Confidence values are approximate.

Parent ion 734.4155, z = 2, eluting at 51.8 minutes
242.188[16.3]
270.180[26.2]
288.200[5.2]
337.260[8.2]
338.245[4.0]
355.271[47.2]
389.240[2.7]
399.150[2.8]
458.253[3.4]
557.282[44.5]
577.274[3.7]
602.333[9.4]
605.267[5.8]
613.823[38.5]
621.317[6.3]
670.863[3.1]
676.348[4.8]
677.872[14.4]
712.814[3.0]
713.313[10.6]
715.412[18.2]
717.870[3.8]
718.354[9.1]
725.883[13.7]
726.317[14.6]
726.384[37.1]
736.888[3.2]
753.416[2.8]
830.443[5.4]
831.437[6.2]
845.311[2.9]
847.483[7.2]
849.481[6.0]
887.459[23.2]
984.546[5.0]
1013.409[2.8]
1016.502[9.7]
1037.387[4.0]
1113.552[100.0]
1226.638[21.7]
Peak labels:
288.200,y2 +IR
602.333,y5 +GQE
715.412,y6 +L
830.443,y7 +D
887.459,y8 +G
1016.502,y9 +E
1113.552,y10 +P
557.282,y10++
1226.638,y11 +L
613.823,y11++
677.872,y12++ +K
242.188,b2 +IK
355.271,b3 +L
753.416,b7
337.260,b3-H2O
338.245,b3-NH3
849.481,b8-NH3
399.150,int. PEGD
Peptide matches:
  IKLPEGDLGQEIR - 99%
PTMs: none
Elemental formula: C64H110N18O21
Theoretical neutral mass: 1466.8093 Da
Mass error: +4.9 ppm
Cleavages seen: 9 of 12
Precursor neutral mass: 1466.816 Da
Cleavage: one end was not made by the enzyme

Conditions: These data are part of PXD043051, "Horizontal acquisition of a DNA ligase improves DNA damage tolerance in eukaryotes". The biological material was derived from Adineta vaga. Experimental condition: material: whole animal soluble protein extract. Peptides were generated by digestion with trypsin. Acquired on timsTOF Pro.